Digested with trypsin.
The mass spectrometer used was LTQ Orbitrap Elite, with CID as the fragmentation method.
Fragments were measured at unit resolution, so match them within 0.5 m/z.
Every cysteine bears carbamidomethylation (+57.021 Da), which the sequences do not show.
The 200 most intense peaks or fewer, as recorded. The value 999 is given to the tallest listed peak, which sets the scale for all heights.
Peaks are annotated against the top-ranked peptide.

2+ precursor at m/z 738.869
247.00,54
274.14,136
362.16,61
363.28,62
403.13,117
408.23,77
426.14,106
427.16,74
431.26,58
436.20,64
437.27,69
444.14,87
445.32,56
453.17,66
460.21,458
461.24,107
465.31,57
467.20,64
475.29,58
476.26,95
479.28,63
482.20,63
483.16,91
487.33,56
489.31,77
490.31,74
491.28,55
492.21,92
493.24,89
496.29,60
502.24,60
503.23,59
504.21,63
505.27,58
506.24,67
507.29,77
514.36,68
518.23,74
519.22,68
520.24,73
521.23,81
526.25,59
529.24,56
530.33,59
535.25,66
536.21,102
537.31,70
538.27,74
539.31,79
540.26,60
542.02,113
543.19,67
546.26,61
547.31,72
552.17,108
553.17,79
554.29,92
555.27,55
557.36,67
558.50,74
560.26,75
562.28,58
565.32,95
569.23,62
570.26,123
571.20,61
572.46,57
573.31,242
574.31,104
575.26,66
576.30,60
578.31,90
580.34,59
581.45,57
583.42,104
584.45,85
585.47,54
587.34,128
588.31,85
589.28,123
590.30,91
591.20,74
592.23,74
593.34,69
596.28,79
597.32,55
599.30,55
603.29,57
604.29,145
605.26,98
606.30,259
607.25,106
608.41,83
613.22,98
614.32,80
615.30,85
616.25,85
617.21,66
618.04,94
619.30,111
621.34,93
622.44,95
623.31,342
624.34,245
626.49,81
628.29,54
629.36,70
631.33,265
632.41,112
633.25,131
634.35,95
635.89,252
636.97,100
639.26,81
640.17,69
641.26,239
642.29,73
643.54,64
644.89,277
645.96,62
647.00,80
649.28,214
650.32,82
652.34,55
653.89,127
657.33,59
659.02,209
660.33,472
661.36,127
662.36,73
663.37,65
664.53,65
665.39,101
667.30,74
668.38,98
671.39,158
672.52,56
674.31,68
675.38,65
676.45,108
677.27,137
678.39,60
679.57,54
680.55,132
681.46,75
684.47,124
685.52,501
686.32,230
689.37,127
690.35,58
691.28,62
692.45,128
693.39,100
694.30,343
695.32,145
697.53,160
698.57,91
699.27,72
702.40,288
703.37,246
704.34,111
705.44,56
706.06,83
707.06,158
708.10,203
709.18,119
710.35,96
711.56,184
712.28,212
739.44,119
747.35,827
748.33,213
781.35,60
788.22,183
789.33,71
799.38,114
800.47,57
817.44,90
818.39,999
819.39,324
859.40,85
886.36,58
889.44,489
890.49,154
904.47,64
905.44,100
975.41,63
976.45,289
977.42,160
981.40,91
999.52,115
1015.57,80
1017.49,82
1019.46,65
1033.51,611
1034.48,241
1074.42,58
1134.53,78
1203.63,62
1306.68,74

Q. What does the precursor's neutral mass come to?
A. 1475.723 Da, where the mass equals 2 times (m/z − 1.00728).

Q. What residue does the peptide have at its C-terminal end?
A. Arginine, i.e. R.

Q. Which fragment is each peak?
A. 274.14 y2; 403.13 y3; 460.21 y4; 573.31 y5; 660.33 y6; 747.35 y7; 818.39 y8; 889.44 y9; 976.45 y10; 1033.51 y11; 1134.53 y12; 1306.68 y14; 653.89 y14++; 444.14 b5; 1017.49 b12; 1074.42 b13; 426.14 b5-H2O; 483.16 b6-H2O; 570.26 b7-H2O; 641.26 b8-H2O; 712.28 b9-H2O; 886.36 b11-H2O; 560.26 a7; 461.24 y4 13C; 571.20 b7-H2O 13C; 574.31 y5 13C; 661.36 y6 13C; 748.33 y7 13C; 819.39 y8 13C; 890.49 y9 13C; 977.42 y10 13C; 1034.48 y11 13C

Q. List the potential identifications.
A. VADGTGSAASSIGEVR (99%)

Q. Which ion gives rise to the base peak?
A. m/z 818.39 is due to y8, that is, the last 8 residues (ASSIGEVR), charge 1+.